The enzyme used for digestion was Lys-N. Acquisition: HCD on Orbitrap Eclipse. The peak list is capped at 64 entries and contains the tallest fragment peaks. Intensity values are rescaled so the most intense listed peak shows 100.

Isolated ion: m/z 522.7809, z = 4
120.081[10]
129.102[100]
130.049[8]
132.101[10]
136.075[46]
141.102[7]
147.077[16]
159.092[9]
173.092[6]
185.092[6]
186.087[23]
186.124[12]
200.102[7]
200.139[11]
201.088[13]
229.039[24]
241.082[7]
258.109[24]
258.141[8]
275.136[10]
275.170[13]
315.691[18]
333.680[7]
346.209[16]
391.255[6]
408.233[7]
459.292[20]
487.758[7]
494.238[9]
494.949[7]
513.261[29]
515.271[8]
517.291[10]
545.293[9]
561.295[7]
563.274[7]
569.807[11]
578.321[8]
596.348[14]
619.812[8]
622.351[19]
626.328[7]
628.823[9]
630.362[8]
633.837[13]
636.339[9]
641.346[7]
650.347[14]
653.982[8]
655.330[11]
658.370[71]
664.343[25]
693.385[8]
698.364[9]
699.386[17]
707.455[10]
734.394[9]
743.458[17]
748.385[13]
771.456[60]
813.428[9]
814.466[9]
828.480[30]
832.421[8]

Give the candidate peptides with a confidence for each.
KKLAEENPDLQEAYIAKQ
Confidence: 99%

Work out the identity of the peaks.
129.102 is b_2(2+) | 130.049 is y_1-17 | 136.075 is imm(Y) | 147.077 is y_1 | 258.141 is y_2-17 | 275.170 is y_2 | 346.209 is y_3 | 459.292 is y_4 | 513.261 is b_9(2+) | 561.295 is b_10-17(2+) | 569.807 is b_10(2+) | 622.351 is y_5 | 633.837 is b_11(2+) | 693.385 is y_6 | 698.364 is b_12(2+)